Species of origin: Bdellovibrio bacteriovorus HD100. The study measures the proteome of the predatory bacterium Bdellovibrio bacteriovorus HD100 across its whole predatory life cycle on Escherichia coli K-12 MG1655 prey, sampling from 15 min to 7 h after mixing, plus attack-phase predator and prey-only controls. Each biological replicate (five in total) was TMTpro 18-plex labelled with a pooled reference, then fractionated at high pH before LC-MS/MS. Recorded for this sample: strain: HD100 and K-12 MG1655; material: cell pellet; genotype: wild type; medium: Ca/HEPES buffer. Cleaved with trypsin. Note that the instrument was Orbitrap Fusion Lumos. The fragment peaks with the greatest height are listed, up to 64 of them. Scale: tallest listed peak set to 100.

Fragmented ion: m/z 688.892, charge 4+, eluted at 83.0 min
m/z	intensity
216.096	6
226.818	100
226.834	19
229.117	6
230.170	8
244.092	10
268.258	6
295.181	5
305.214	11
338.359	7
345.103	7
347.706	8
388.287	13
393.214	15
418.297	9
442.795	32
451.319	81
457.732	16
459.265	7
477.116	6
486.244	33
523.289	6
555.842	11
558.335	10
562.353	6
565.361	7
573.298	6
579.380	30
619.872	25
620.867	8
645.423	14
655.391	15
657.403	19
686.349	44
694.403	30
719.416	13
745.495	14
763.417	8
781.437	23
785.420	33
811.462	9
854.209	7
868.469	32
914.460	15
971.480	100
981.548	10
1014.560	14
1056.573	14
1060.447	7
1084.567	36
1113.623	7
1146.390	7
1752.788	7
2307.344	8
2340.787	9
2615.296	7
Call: (tmtpro)-FK(tmtpro)PEQAQTTVEDIVVQVGR
Confidence in the match: confident
Elemental formula: C110[13C]14H204N28[15N]4O37; Theoretical neutral mass: 2751.5416 Da; Explained intensity: 17%; Protein: DNA ligase (ligA, Q6MRL9); Position in protein: 335-353; Protein's organism: Bdellovibrio bacteriovorus; Precursor neutral mass: 2751.539 Da
Assignments: {"cleaved tag": 305.214, "b2^2": 442.795, "y4": 459.265, "b4^2": 555.842, "y5": 558.335, "b5^2": 619.872, "b6^2": 655.391, "y6": 657.403, "b7^2": 719.416, "b9-H2O^2": 811.462, "y9": 1014.560, "y10": 1113.623}